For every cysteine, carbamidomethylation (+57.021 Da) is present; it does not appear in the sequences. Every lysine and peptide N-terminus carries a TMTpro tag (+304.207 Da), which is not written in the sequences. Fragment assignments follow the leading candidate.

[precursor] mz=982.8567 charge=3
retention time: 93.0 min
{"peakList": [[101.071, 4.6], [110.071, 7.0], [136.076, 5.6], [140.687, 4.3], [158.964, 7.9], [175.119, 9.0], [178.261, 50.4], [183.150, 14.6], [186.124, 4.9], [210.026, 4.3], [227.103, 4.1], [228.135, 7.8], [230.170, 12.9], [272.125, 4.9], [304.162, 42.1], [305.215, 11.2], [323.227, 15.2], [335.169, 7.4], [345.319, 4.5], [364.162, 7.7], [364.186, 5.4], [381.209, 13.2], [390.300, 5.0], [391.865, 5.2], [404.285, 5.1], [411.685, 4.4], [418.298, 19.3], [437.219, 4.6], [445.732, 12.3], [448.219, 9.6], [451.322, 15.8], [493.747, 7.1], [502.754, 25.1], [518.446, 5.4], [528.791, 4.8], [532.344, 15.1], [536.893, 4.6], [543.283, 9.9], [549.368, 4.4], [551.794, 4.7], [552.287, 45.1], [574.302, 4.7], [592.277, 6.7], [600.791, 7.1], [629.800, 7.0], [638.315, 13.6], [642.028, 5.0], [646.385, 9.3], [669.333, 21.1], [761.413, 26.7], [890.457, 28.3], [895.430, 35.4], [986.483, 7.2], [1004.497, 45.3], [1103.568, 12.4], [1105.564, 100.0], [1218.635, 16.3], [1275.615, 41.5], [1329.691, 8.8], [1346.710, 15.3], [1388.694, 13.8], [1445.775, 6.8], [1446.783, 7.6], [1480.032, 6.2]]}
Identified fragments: 101.071 -> imm(Q) | 110.071 -> imm(H) | 175.119 -> y1 | 227.103 -> internal PE | 228.135 -> internal VQ | 272.125 -> internal VDG | 304.162 -> y2 | 305.215 -> intact tag | 335.169 -> y5++ | 364.162 -> internal PEH | 390.300 -> a1 | 418.298 -> b1 | 448.219 -> y7++ | 532.344 -> b2 | 574.302 -> internal PLPEH | 592.277 -> internal PEHID | 646.385 -> b3 | 669.333 -> y5 | 761.413 -> b4 | 890.457 -> b5 | 895.430 -> y7 | 986.483 -> b6-H2O | 1004.497 -> b6 | 1103.568 -> b7 | 1105.564 -> y9 | 1275.615 -> b9 | 1329.691 -> y11-NH3 | 1346.710 -> y11 | 1388.694 -> b10 | 1445.775 -> y12 | 1446.783 -> y12 iso1
Putative peptide: LNNDENVDGLLVQLPLPEHIDER
Estimated confidence: 99%
Other possibilities: -
Calculated mass: 2945.5419 Da | Taxon: Mus musculus | Observed mass: 2945.548 Da | Residues the ladder does not order: D8-G9, Q13-L14, P15-L16, P17-E18, H19-D21

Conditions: Taxon: Mus musculus. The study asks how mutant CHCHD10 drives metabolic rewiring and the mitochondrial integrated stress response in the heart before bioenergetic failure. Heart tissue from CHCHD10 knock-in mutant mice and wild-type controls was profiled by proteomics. Sample conditions: material: heart. Proteins were proteolysed with trypsin. Spectra were recorded on Orbitrap Fusion Lumos using HCD fragmentation.